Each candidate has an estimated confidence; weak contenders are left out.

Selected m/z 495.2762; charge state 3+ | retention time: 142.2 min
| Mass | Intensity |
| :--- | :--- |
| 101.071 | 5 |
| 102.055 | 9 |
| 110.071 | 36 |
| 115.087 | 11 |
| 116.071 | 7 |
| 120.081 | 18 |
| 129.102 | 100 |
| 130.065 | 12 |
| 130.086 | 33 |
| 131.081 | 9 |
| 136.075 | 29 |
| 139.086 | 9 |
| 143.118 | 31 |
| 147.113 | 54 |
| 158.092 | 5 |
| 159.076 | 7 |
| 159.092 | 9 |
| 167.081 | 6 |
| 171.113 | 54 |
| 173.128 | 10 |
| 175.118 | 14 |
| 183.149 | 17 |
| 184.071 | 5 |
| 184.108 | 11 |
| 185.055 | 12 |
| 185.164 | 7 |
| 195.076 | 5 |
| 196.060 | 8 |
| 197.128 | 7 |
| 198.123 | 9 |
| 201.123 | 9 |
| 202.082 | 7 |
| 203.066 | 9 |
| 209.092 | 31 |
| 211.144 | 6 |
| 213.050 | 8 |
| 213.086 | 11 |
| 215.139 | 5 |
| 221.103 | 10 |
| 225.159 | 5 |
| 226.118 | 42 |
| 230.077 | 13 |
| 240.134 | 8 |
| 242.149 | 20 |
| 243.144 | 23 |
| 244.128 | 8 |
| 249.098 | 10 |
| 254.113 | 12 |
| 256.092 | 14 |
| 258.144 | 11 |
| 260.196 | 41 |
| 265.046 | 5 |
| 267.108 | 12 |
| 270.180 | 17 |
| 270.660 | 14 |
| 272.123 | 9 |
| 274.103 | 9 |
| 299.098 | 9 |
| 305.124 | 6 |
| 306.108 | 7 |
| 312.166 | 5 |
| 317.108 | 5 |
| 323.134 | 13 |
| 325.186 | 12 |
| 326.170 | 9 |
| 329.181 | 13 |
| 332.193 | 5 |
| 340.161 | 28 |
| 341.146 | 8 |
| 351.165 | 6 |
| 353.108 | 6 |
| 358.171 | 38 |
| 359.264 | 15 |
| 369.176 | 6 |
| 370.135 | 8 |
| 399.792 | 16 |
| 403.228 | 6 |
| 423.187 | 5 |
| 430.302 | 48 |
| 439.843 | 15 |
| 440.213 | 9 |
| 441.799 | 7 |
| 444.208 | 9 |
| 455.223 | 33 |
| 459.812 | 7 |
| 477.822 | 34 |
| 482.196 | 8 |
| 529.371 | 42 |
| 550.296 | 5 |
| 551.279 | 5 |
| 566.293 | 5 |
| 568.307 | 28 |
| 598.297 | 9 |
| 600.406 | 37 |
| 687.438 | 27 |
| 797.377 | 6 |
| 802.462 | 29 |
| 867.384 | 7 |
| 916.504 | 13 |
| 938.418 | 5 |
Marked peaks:
  129.102 y(1)-H2O
  147.113 y(1)
  430.302 y(4)
  529.371 y(5)
  226.118 b(2)-NH3
  260.196 y(2)
  358.171 b(3)
  600.406 y(6)
  130.086 y(1)-NH3
  455.223 b(4)
  802.462 y(8)
  340.161 b(3)-H2O
  568.307 b(5)
  687.438 y(7)
  243.144 b(2)
  242.149 internal AVA
  270.180 internal VAV
  359.264 y(3)
  256.092 internal DSA-H2O
  916.504 y(9)
  329.181 internal SAVA
  325.186 internal PLN
  258.144 internal SAV
  440.213 internal DPLN
  299.098 internal NDS-H2O
  326.170 internal DPL
  274.103 internal DSA
  341.146 b(3)-NH3
  240.134 internal SAV-H2O
  867.384 b(8)-NH3
  797.377 b(7)
  550.296 b(5)-H2O
  551.279 b(5)-NH3
  938.418 b(9)-NH3
  317.108 internal NDS
Top candidate: NKDPLNDSAVAVLK
Posterior probability: 99%
Mods: none
Formula: C64H110N18O22
Calculated mass: 1482.8042 Da
Mass error: +1.7 ppm
Bond coverage: 12 of 13
From protein: BMA-MYO-3 (Bma-myo-3, A0A1P6BIP7)
Residues: 603-616
Organism: Brugia malayi

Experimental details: The origin of the sample is Brugia malayi. The sample: material: whole worms; time: adult male; treatment: PNGase F deglycosylation in 18O water; extract: total tryptic peptides (no enrichment). Cleavage enzyme: trypsin. MS instrument: Q Exactive.